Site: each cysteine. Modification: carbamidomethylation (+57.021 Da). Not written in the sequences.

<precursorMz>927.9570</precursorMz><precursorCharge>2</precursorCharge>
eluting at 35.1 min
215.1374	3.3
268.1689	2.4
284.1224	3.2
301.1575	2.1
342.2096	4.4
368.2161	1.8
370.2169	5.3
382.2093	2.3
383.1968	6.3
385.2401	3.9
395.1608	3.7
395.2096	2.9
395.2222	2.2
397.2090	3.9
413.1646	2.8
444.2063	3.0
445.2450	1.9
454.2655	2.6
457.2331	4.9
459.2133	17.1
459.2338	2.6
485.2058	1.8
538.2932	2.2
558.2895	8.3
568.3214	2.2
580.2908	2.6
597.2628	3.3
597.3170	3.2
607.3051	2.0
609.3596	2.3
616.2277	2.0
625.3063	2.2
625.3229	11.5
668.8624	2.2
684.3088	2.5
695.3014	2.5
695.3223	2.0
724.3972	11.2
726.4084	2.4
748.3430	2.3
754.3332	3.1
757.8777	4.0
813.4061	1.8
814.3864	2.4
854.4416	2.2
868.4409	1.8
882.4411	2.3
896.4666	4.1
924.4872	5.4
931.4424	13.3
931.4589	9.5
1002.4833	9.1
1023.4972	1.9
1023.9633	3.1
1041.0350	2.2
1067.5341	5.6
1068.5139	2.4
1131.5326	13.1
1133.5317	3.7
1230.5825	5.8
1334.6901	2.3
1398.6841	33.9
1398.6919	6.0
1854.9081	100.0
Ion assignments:
- 459.2133: y3 +HM[Oxidation]R
- 558.2895: y4 +V
- 931.4424: y7 +PEF
- 1002.4833: y8 +A
- 1131.5326: y9 +E
- 1230.5825: y10 +V
- 1398.6841: y12 +PA
- 457.2331: b4
- 625.3229: b6 +PA
- 724.3972: b7 +V
- 1067.5341: y9-CH4SO
- 1334.6901: y12-CH4SO
- 748.3430: y13-H2O 2+
- 607.3051: b6-H2O
- 1854.9081: p
- 268.1689: PAV internal
- 284.1224: DPA internal
- 383.1968: DPAV internal
- 397.2090: PAVE internal
- 413.1646: EDPA internal
Likeliest peptide: VLEDPAVEAPEFVHM[Oxidation]R - highly likely
Formula: C82H127N21O26S
Precursor error: +0.7 ppm
Intensity explained: 66%
Bonds covered: 7 of 15
Protein: Argininosuccinate synthase (argG, B8GXL9)
Location: 197-212
Protein's organism: Caulobacter vibrioides

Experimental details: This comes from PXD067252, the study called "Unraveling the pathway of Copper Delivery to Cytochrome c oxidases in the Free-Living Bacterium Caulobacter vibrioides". Sample from Caulobacter vibrioides NA1000. The sample: strain: NA1000; material: whole cells. Digestion protease: trypsin. MS/MS acquired on timsTOF Pro.